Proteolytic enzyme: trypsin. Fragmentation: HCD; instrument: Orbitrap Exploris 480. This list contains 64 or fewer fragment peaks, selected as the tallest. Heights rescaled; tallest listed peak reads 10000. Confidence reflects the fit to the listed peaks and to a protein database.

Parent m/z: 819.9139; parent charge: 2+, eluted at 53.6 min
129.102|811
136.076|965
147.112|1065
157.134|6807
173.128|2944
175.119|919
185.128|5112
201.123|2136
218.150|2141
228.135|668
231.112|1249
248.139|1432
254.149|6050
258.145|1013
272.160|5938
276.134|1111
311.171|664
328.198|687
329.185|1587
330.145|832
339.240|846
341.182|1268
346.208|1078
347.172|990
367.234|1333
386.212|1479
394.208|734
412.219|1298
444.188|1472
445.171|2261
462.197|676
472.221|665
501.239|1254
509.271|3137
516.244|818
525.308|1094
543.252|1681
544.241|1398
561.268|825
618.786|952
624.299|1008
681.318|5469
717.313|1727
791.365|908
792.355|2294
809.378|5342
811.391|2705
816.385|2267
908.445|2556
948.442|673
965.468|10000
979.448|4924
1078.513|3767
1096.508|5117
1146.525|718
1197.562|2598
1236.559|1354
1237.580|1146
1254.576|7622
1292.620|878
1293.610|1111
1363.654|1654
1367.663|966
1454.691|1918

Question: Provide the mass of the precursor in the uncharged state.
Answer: A neutral mass of 1637.813 Da follows from (m/z − 1.00728) × 2.

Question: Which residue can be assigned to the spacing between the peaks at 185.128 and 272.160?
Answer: The gap amounts to 87.032; the matching residue is serine (S) at residue mass 87.032.

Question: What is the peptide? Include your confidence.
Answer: AISLGTMGVQGDYQAK
Assignment confidence: 99%
Other candidates: none found

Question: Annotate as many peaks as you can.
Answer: y1+ = 147.112, y2+ = 218.150, y3+ = 346.208, y4+ = 509.271, y5+ = 624.299, y6+ = 681.318, y7+ = 809.378, y8+ = 908.445, y9+ = 965.468, y10+ = 1096.508, y11+ = 1197.562, y12+ = 1254.576, y13+ = 1367.663, y14+ = 1454.691, b2+ = 185.128, b3+ = 272.160, b13+ = 1293.610, y1-H2O+ = 129.102, y2-NH3+ = 201.123, y3-H2O+ = 328.198, y3-NH3+ = 329.185, y7-H2O+ = 791.365, y7-NH3+ = 792.355, y9-NH3+ = 948.442, y12-H2O+ = 1236.559, y12-H2O++ = 618.786, b3-H2O+ = 254.149, b4-H2O+ = 367.234, b6-H2O+ = 525.308, a2+ = 157.134, prec-NH3++ = 811.391, int. VQ = 228.135, int. SLG = 258.145, immonium Y = 136.076
Likely interfering peptide: QFADVVYVTDDNPR [z=2] - y1+ = 175.119, b2+ = 276.134, b3+ = 347.172, y3+ = 386.212, b4+ = 462.197, y4+ = 501.239, b5+ = 561.268, y6+ = 717.313, y7+ = 816.385, y8+ = 979.448, y9+ = 1078.513, y12+ = 1363.654